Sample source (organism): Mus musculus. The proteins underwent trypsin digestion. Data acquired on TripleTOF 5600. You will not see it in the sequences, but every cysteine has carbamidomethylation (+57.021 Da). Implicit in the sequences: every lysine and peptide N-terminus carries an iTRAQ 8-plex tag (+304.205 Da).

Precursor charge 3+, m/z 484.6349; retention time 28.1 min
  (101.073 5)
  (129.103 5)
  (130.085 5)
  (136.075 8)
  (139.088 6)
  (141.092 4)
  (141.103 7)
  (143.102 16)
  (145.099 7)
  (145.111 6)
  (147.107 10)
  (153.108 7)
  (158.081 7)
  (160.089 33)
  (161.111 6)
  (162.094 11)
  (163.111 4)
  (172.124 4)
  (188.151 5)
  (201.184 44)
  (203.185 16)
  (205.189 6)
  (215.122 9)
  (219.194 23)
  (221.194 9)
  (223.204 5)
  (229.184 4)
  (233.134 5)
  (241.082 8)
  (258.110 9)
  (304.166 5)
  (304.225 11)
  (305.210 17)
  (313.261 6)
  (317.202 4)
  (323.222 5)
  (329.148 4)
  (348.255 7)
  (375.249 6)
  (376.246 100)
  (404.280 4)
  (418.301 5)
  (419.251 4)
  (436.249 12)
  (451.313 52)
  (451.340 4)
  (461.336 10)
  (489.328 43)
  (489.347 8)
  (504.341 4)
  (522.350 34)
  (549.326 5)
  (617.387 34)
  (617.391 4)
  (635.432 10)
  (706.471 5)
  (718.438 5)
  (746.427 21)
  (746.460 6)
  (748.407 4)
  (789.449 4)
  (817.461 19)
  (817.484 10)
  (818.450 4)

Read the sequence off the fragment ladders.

Neutral mass 1450.883 Da (precursor m/z 484.6349, 3+).

y fragments, read from the C-terminus, starting with one water and one proton (19.018):
y1 451.313: +432.295 = K(+304.21)
y2 522.350: +71.037 = A
y3 635.432: +113.082 = L/I
y4 706.471: +71.039 = A
Subtract the last y ion from the whole peptide (MH+): 745.42 = residues not identified by this step

b ions read from the N-terminal end; the starting point is a proton (1.007):
b1 376.246: +375.239 = A with the terminal +304.21
b2 489.328: +113.082 = L/I
b3 617.391: +128.063 = Q
b4 746.427: +129.036 = E
b5 817.461: +71.034 = A
From: last b ion; to: whole peptide (MH+ - H2O); difference: 616.42 = residues not identified by this step

Result: AIQEALAK, 1450.897 Da (calculated). Telling L from I takes more than these masses.

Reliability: very high
Matched peaks:
* 305.21 = whole tag
* 348.26 = a1
* 376.25 = b1
* 451.31 = y1
* 461.34 = a2
* 489.33 = b2
* 504.34 = y2-H2O
* 522.35 = y2
* 617.39 = b3
* 635.43 = y3
* 706.47 = y4
* 746.43 = b4
* 817.46 = b5